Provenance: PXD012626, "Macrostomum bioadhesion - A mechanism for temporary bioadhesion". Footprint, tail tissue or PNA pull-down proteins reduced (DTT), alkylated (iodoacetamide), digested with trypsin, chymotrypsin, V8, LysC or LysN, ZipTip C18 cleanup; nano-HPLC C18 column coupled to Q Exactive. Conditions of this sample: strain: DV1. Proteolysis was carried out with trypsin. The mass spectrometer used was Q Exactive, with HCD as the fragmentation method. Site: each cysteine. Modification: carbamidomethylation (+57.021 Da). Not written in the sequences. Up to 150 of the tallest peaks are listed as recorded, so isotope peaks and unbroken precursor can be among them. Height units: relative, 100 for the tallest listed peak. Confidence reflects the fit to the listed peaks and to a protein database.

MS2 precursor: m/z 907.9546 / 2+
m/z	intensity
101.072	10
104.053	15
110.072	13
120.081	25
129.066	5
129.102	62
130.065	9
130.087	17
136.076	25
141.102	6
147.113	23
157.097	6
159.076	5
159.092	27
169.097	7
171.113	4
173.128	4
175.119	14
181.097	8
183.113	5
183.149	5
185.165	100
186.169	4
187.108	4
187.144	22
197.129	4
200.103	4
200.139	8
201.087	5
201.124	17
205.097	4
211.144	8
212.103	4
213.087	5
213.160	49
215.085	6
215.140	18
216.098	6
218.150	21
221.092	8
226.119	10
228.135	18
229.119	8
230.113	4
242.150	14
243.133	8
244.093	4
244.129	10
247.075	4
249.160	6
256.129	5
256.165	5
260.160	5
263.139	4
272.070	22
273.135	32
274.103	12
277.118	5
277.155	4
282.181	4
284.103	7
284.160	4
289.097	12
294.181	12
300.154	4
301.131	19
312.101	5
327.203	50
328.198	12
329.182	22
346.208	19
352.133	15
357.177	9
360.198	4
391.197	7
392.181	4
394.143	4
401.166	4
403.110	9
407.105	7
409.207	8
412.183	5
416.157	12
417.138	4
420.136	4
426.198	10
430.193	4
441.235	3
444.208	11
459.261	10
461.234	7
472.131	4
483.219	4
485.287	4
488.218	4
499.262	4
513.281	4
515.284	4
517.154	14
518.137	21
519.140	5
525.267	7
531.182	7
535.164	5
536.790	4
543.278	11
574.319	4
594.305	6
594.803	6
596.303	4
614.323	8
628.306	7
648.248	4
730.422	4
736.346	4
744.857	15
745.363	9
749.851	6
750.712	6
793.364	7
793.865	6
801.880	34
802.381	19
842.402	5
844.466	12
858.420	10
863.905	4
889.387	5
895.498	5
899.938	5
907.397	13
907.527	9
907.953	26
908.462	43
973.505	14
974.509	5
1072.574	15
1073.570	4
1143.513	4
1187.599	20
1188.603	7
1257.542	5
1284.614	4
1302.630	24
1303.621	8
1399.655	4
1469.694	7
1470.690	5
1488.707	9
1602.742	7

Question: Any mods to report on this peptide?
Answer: No, nothing to report.

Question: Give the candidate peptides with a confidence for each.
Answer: VINWDDVENRLDQAK (confidence 99%)

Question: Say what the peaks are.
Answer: 147.113: y1 +K | 218.150: y2 +A | 346.208: y3 +Q | 461.234: y4 +D | 574.319: y5 +L | 730.422: y6 +R | 844.466: y7 +N | 973.505: y8 +E | 1072.574: y9 +V | 536.790: y9²⁺ | 1187.599: y10 +D | 594.305: y10²⁺ | 1302.630: y11 +D | 1488.707: y12 +W | 744.857: y12²⁺ | 1602.742: y13 +N | 801.880: y13²⁺ | 858.420: y14²⁺ +I | 213.160: b2 +VI | 327.203: b3 +N | 513.281: b4 +W | 628.306: b5 +D | 842.402: b7 +DV | 1469.694: b12 | 129.102: y1-H2O | 130.087: y1-NH3 | 200.139: y2-H2O | 201.124: y2-NH3 | 328.198: y3-H2O | 329.182: y3-NH3 | 444.208: y4-NH3 | 1284.614: y11-H2O | 736.346: y12-NH3²⁺ | 793.364: y13-NH3²⁺ | 185.165: a2 | 485.287: a4 | 907.953: p²⁺ | 200.103: QA internal | 216.098: EN-CO internal | 228.135: IN internal | 229.119: VE internal | 244.093: EN internal | 273.135: NW-CO internal | 301.131: NW internal | 357.177: LDQ internal | 416.157: NWD internal | 417.138: WDD internal | 499.262: VENR internal | 531.182: NWDD internal | 101.072: Q immonium | 159.092: W immonium | 186.169: a2 isotope | 594.803: y10²⁺ isotope | 745.363: y12²⁺ isotope | 793.865: y13-NH3²⁺ isotope | 802.381: y13²⁺ isotope | 908.462: p²⁺ isotope | 974.509: y8 isotope | 1073.570: y9 isotope | 1188.603: y10 isotope | 1470.690: b12 isotope

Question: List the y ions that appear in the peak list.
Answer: y1, y2, y3, y4, y5, y6, y7, y8, y9, y10, y11, y12, y13 and y14.